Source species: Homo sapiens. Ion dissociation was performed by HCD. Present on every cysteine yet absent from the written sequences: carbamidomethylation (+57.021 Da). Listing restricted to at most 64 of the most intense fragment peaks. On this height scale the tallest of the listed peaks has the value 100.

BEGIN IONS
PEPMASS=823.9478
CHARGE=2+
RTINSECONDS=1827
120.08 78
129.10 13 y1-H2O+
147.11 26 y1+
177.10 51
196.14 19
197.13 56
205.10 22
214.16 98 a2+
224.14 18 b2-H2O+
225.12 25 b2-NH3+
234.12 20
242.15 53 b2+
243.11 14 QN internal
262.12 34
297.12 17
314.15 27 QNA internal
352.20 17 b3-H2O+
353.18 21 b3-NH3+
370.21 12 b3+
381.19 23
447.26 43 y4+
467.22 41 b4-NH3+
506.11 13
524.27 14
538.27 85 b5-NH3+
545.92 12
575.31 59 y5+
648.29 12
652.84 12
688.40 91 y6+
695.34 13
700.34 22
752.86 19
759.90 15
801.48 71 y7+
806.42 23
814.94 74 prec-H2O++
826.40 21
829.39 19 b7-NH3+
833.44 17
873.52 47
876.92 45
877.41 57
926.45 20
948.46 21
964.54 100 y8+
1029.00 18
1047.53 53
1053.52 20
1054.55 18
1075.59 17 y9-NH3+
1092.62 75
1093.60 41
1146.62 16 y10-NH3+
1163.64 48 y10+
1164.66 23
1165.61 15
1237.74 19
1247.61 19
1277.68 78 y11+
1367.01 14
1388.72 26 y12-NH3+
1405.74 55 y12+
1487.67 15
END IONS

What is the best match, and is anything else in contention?
* QIQNAQYLLQNSVK (0.99)

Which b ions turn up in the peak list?
b2 and b3.

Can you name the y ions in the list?
y1, y4, y5, y6, y7, y8, y10, y11 and y12.

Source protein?
Heterogeneous nuclear ribonucleoprotein K (HNRNPK, P61978), residues 443 to 456.